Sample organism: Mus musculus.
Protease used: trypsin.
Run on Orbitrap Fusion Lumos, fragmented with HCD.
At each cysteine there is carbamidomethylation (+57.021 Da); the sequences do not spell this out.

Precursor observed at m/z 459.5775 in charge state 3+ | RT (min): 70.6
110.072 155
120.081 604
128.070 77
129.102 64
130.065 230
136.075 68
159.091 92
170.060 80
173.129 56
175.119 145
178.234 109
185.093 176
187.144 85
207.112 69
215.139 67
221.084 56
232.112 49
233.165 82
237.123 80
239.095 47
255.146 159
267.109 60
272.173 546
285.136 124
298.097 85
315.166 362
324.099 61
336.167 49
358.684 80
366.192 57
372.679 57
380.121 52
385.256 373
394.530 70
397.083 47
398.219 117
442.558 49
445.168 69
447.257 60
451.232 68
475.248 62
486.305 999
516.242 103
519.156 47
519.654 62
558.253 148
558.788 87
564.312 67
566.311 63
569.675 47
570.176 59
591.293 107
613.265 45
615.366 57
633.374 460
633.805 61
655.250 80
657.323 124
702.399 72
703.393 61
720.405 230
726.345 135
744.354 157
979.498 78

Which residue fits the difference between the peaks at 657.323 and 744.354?
The match is serine (S): gap 87.031, residue mass 87.032.

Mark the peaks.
{"y4": 486.31, "F immonium": 120.08, "y2": 272.17, "y5": 633.37, "y3": 385.26, "y6": 720.41, "y2-NH3": 255.15, "b6": 744.35, "H immonium": 110.07, "b4": 558.25, "y1": 175.12, "b6-H2O": 726.35, "internal FH": 285.14, "b5": 657.32, "b3": 398.22, "y9 2+": 558.79, "internal TL-CO": 187.14, "internal HC": 298.10, "a2": 233.17, "y8": 979.50, "y6-H2O": 702.40, "internal FHC": 445.17, "internal TL": 215.14, "y5-H2O": 615.37, "b6 2+": 372.68}

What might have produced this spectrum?
LFHCVSFTLPR
P(correct): 99%
Next best: none close

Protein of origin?
Alpha-2-macroglobulin (A2M, Q7SIH1, Bos taurus), residues 83 to 93.

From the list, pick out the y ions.
y1, y2, y3, y4, y5, y6, y8 and y9.

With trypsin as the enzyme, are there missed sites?
No.

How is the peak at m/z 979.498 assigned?
The signal at m/z 979.498 is annotated y8: the last 8 residues (CVSFTLPR), charge 1+.